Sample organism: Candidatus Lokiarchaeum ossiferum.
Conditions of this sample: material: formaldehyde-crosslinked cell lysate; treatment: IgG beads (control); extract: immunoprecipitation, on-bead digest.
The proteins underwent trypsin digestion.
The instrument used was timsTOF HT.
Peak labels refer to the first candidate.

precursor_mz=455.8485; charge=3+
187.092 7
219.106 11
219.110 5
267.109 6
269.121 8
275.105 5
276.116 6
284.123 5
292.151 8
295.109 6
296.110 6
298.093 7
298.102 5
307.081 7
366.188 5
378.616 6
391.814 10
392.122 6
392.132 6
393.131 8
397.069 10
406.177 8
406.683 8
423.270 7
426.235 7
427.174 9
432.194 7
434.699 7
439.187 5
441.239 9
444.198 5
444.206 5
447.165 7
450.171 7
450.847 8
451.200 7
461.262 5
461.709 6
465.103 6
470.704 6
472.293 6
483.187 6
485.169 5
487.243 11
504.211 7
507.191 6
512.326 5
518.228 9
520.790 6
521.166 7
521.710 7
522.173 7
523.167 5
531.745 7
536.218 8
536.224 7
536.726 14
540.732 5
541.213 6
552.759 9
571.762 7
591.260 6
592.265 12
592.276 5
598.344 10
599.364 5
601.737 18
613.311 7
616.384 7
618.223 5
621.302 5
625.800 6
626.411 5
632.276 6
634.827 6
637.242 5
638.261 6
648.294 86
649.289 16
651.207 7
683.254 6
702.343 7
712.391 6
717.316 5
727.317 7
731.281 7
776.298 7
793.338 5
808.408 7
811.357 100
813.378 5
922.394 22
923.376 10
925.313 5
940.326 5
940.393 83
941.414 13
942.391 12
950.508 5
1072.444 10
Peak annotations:
444.206  y3 +C[Carbamidomethyl]HK
591.260  y4 +F
648.294  y5 +G
811.357  y6 +Y
406.177  y6++
940.393  y7 +E
470.704  y7++
536.224  y8++ +M
601.737  y9++ +M
295.109  b2 +YM
427.174  y3-NH3
922.394  y7-H2O
923.376  y7-NH3
450.171  precursor-NH3+++
392.132  int. MME
406.683  y6++ 13C
Peptide call: YMMEYGFC[Carbamidomethyl]HK (99%)
Theoretical neutral mass: 1364.5352 Da; Precursor error: -8.4 ppm; Intensity explained: 40%; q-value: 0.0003; Precursor neutral mass: 1364.524 Da; Residues whose order the peaks leave open: C8-K10